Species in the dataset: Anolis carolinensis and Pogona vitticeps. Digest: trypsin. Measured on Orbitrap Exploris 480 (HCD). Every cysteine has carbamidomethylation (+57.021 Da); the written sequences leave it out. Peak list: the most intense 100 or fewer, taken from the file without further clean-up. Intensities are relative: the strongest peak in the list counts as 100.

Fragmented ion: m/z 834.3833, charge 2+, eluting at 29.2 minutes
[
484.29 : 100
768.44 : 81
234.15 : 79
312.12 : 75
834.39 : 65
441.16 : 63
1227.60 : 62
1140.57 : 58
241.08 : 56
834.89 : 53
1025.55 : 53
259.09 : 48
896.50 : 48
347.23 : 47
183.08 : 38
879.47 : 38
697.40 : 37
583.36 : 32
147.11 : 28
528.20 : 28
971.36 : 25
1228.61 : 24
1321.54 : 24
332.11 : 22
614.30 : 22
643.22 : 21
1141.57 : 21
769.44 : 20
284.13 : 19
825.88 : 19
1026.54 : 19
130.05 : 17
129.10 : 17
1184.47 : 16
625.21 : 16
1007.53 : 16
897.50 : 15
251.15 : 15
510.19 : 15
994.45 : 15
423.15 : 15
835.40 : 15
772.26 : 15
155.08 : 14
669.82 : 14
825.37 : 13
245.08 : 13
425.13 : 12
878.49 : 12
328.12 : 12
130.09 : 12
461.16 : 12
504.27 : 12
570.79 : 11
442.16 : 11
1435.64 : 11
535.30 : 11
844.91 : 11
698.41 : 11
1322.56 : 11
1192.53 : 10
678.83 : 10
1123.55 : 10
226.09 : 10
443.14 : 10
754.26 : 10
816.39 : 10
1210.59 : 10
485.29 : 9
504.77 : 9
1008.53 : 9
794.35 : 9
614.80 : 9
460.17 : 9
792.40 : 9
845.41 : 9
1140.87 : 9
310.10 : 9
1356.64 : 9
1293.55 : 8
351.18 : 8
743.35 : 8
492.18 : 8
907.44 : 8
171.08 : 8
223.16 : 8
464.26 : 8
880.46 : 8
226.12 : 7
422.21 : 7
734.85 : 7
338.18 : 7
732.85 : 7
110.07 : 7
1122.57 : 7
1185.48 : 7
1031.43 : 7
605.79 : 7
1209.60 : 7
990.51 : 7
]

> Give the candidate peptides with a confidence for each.
[-17.0265]-QAEESDEQANVHLSK
Estimated confidence: 99%

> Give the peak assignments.
110.07 (Imm-H); 129.10 (y1-H2O); 130.09 (y1-NH3); 147.11 (y1); 155.08 (a2); 183.08 (b2); 223.16 (internal HL-CO); 234.15 (y2); 241.08 (internal EE-H2O); 245.08 (internal DE); 251.15 (internal HL); 259.09 (internal EE); 284.13 (a3); 312.12 (b3); 332.11 (internal ESD); 338.18 (internal HLS); 347.23 (y3); 351.18 (internal NVH); 422.21 (internal ANVH); 423.15 (b4-H2O); 441.16 (b4); 460.17 (internal SDEQ); 461.16 (internal EESD); 464.26 (internal NVHL); 484.29 (y4); 485.29 (y4 13C); 504.27 (y9-H2O(2+)); 504.77 (y9-H2O(2+) 13C); 510.19 (b5-H2O); 528.20 (b5); 570.79 (y10(2+)); 583.36 (y5); 605.79 (y11-NH3(2+)); 614.30 (y11(2+)); 625.21 (b6-H2O); 643.22 (b6); 669.82 (y12-H2O(2+)); 678.83 (y12(2+)); 697.40 (y6); 698.41 (y6 13C); 743.35 (y13(2+)); 754.26 (b7-H2O); 768.44 (y7); 769.44 (y7 13C); 772.26 (b7); 825.37 (precursor-H2O(2+)); 825.88 (precursor-H2O(2+) 13C); 878.49 (y8-H2O); 879.47 (y8-NH3); 896.50 (y8); 897.50 (y8 13C); 971.36 (b9); 1007.53 (y9-H2O); 1008.53 (y9-H2O 13C); 1025.55 (y9); 1026.54 (y9 13C); 1122.57 (y10-H2O); 1123.55 (y10-NH3); 1140.57 (y10); 1141.57 (y10 13C); 1184.47 (b11); 1185.48 (b11 13C); 1209.60 (y11-H2O); 1227.60 (y11); 1321.54 (b12); 1356.64 (y12)

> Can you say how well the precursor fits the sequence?
That is an error of +5.1 ppm, since the calculated m/z is 834.3790.

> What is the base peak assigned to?
The peak at m/z 484.29 is the ion y4, which here means the last 4 residues (HLSK), charge 1+.